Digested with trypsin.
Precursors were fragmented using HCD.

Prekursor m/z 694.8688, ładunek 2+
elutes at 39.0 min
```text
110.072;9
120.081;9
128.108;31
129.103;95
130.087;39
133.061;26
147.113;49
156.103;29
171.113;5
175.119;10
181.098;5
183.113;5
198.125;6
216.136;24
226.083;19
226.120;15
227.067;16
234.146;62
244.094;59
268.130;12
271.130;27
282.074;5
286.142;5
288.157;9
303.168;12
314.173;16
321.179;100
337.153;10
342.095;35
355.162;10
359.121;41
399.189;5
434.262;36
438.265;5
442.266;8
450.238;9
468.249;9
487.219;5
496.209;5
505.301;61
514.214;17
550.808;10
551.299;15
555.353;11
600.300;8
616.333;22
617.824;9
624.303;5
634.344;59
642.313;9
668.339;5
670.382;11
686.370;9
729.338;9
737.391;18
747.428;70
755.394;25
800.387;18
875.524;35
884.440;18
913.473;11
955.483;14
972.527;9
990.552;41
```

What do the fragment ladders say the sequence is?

Precursor record: m/z 694.8688 | charge 2+ | neutral mass 1387.723 Da.

The y ions, taken from the C-terminus, build up from water plus a proton (19.018):
y1 147.113: +128.095 = K
y2 234.146: +87.033 = S
y3 321.179: +87.033 = S
y4 434.262: +113.083 = L/I
y5 505.301: +71.039 = A
y6 634.344: +129.043 = E
y7 747.428: +113.084 = L/I
y8 875.524: +128.096 = K
y9 990.552: +115.028 = D
Difference between MH+ and the last y ion: 398.18 = a stretch that the mass alone does not identify

b ladder (N-terminus first), start = proton (1.007):
b1 156.103: +155.096 = L/I with the terminal +42.01
b2 271.130: +115.027 = D
b3 399.189: +128.059 = Q
b4 514.214: +115.025 = D
b5 642.313: +128.099 = K
b6 755.394: +113.081 = L/I
b7 884.440: +129.046 = E
b8 955.483: +71.043 = A

Calculated mass 1387.719 Da; matched peptide (ac)-LDQDKIEALSSK. These steps cannot tell L from I.

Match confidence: very high
Interpreted peaks: a1 128.108 | y1-H2O 129.103 | y1-NH3 130.087 | y1 147.113 | b1 156.103 | y2-H2O 216.136 | y2 234.146 | internal DQ 244.094 | b2 271.130 | internal LSS 288.157 | y3-H2O 303.168 | internal IEA 314.173 | y3 321.179 | internal DQD 359.121 | b3 399.189 | y4 434.262 | y8 2+ 438.265 | internal KIEA 442.266 | internal DQDK 487.219 | b4-H2O 496.209 | y5 505.301 | b4 514.214 | y10-H2O 2+ 550.808 | y10-NH3 2+ 551.299 | y6-H2O 616.333 | b5-H2O 624.303 | y6 634.344 | b5 642.313 | b6-H2O 737.391 | y7 747.428 | b6 755.394 | y8 875.524 | b7 884.440 | b8 955.483 | y9 990.552